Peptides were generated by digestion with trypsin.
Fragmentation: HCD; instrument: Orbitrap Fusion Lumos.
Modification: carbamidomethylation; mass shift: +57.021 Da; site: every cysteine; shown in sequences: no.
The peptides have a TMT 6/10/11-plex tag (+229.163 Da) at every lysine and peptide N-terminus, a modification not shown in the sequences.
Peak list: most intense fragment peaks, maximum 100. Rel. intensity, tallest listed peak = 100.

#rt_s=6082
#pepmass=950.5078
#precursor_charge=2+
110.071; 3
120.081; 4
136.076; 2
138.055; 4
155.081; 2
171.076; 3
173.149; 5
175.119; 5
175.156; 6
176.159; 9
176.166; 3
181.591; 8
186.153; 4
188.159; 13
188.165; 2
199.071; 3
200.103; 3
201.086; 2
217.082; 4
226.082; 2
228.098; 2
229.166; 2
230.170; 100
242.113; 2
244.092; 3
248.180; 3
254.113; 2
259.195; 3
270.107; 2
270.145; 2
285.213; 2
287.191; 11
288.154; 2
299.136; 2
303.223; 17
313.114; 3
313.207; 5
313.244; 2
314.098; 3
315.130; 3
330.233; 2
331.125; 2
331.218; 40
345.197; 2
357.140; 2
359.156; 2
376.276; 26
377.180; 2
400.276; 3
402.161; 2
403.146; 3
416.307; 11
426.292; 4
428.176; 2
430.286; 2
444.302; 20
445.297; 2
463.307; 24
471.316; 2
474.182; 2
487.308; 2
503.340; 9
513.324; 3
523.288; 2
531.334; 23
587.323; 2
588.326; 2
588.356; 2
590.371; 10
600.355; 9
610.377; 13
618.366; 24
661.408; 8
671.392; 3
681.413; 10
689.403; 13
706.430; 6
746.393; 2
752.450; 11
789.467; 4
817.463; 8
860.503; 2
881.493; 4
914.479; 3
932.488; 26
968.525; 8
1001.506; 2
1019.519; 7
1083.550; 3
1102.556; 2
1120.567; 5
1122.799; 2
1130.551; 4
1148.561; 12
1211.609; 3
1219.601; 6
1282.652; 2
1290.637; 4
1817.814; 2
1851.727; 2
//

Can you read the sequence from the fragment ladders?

With m/z 950.5078 and charge 2+, the precursor has a neutral mass of 1899.001 Da.

The y ladder begins at 19.018 (water plus a proton) and is read from the C-terminus:
y1 376.276: +357.258 = K(+229.16)
y2 463.307: +87.031 = S
y3 610.377: +147.070 = F
y4 681.413: +71.036 = A
y5 752.450: +71.037 = A
y6 881.493: +129.043 = E
y7 968.525: +87.032 = S
y8 1083.550: +115.025 = D
y9 1211.609: +128.059 = Q
y10 1282.652: +71.043 = A
How far from the last y ion to MH+? 617.36 = a gap, left open

b ions, from the N-terminus, starting at a proton (1.007):
b1 331.218: +330.211 = T with the terminal +229.16
b2 444.302: +113.084 = L/I
b3 531.334: +87.032 = S
b4 618.366: +87.032 = S
b5 689.403: +71.037 = A
b6 817.463: +128.060 = Q
b7 932.488: +115.025 = D
b8 1019.519: +87.031 = S
b9 1148.561: +129.042 = E
b10 1219.601: +71.040 = A
b11 1290.637: +71.036 = A
MH+ less water exceeds the last b ion by 591.36, corresponding to a gap, left open

Peptide matched to the spectrum: TLSSAQDSEAAFSK, computed mass 1898.999 Da. Caveat: nothing in these steps tells L from I.

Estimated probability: 99%
Marked peaks:
y1 +K 376.28
y2 +S 463.31
y3 +F 610.38
y4 +A 681.41
y5 +A 752.45
y6 +E 881.49
y7 +S 968.53
y8 +D 1083.55
y9 +Q 1211.61
y10 +A 1282.65
b1 +T 331.22
b2 +L 444.30
b3 +S 531.33
b4 +S 618.37
b5 +A 689.40
b6 +Q 817.46
b7 +D 932.49
b8 +S 1019.52
b9 +E 1148.56
b10 +A 1219.60
b11 +A 1290.64
y2-18 445.30
b2-18 426.29
b3-18 513.32
b4-18 600.36
b5-18 671.39
b7-18 914.48
b8-18 1001.51
b9-18 1130.55
a1 303.22
a2 416.31
a3 503.34
a4 590.37
a5 661.41
a6 789.47
a9 1120.57
internal SE-18 199.07
internal AQ 200.10
internal EA 201.09
internal SE 217.08
internal QD 244.09
internal LSS-18 270.15
internal LSS 288.15
internal QDS-18 313.11
internal AQD 315.13
internal QDS 331.13
internal SEAA 359.16
internal AAFS 377.18
internal SAQD 402.16
internal DSEA 403.15
imm F 120.08
whole tag 230.17